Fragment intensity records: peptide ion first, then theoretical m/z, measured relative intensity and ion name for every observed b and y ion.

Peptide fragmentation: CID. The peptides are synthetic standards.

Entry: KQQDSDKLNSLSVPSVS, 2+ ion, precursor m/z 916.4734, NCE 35
385.219: 1.0 "b(3)"
389.203: 57.0 "y(4)"
488.271: 5.0 "y(5)"
500.246: 9.0 "b(4)"
575.304: 2.0 "y(6)"
629.325: 2.0 "b(11)(2+)"
666.854: 1.0 "y(13)(2+)"
672.841: 2.0 "b(12)(2+)"
688.388: 2.0 "y(7)"
702.305: 14.0 "b(6)"
722.376: 13.0 "b(13)(2+)"
724.367: 1.0 "y(14)(2+)"
770.902: 9.0 "b(14)(2+)"
775.420: 2.0 "y(8)"
788.397: 2.0 "y(15)(2+)"
814.418: 9.0 "b(15)(2+)"
830.400: 5.0 "b(7)"
852.426: 5.0 "y(16)(2+)"
863.952: 70.0 "b(16)(2+)"
889.463: 4.0 "y(9)"
943.484: 5.0 "b(8)"
1057.527: 8.0 "b(9)"
1130.642: 8.0 "y(11)"
1144.559: 4.0 "b(10)"
1257.643: 17.0 "b(11)"
1332.701: 10.0 "y(13)"
1344.675: 8.0 "b(12)"
1443.744: 100.0 "b(13)"
1447.728: 2.0 "y(14)"
1575.786: 1.0 "y(15)"

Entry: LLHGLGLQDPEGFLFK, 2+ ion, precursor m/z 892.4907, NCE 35
294.181: 1.0 "y(2)"
364.234: 7.0 "b(3)"
407.265: 3.0 "y(3)"
421.256: 4.0 "b(4)"
534.340: 13.0 "b(5)"
554.334: 1.0 "y(4)"
591.361: 6.0 "b(6)"
611.355: 7.0 "y(5)"
689.362: 3.0 "b(13)(2+)"
704.445: 14.0 "b(7)"
710.877: 2.0 "y(13)(2+)"
740.398: 2.0 "y(6)"
745.904: 2.0 "b(14)(2+)"
779.407: 100.0 "y(14)(2+)"
819.438: 11.0 "b(15)(2+)"
832.504: 13.0 "b(8)"
835.949: 5.0 "y(15)(2+)"
837.451: 66.0 "y(7)"
947.531: 49.0 "b(9)"
952.477: 14.0 "y(8)"
1044.584: 1.0 "b(10)"
1080.536: 12.0 "y(9)"
1173.626: 5.0 "b(11)"
1193.620: 7.0 "y(10)"
1230.648: 1.0 "b(12)"
1250.642: 34.0 "y(11)"
1363.726: 7.0 "y(12)"
1377.716: 7.0 "b(13)"
1420.747: 25.0 "y(13)"
1490.800: 6.0 "b(14)"
1637.869: 3.0 "b(15)"

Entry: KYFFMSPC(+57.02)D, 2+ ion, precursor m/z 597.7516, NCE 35
292.166: 2.0 "b(2)"
294.075: 8.0 "y(2)"
391.128: 59.0 "y(3)"
439.234: 13.0 "b(3)"
478.160: 90.0 "y(4)"
531.233: 28.0 "b(8)(2+)"
586.302: 13.0 "b(4)"
609.201: 6.0 "y(5)"
717.343: 100.0 "b(5)"
756.269: 18.0 "y(6)"
804.375: 62.0 "b(6)"
901.428: 3.0 "b(7)"
903.338: 6.0 "y(7)"
1061.458: 6.0 "b(8)"